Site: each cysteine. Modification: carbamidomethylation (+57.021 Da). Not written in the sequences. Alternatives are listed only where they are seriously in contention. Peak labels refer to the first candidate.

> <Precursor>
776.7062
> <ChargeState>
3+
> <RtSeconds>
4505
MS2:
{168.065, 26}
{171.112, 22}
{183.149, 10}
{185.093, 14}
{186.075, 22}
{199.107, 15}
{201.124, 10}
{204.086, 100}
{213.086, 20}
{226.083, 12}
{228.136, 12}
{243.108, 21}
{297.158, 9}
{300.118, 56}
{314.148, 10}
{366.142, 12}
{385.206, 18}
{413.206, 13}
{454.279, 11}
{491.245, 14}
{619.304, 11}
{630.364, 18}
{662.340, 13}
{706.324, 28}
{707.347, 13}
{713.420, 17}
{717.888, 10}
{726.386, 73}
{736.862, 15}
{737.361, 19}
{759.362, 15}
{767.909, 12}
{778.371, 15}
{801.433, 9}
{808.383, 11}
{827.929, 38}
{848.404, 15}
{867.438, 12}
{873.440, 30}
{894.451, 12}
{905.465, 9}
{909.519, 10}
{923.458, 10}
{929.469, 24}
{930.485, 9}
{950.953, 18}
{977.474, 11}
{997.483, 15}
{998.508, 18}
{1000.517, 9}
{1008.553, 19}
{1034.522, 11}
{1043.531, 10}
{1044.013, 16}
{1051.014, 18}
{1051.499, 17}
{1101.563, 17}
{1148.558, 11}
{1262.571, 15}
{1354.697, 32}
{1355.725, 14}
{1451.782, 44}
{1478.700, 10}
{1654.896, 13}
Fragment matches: 491.245 y4, 619.304 y5 +Q, 706.324 y6 +S, 848.404 y8 +AA, 950.953 y18^2, 1051.014 y20^2 +SI, 228.136 b3 +AGV, 713.420 b8, 759.362 y7-H2O, 998.508 y19-H2O^2, 297.158 b4-H2O
Potential peptides: {"AGVSISVVHGN(+0.98)LSEEAASQMQGR": "fair"}

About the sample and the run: Derived from Cricetulus griseus. Experimental condition: strain: CHO-K1 (monoclonal antibody producing); material: cells; medium: SFM-II; treatment: temperature shift to 31 °C. Cleaved with trypsin. MS instrument: Orbitrap Eclipse | fragmentation: HCD.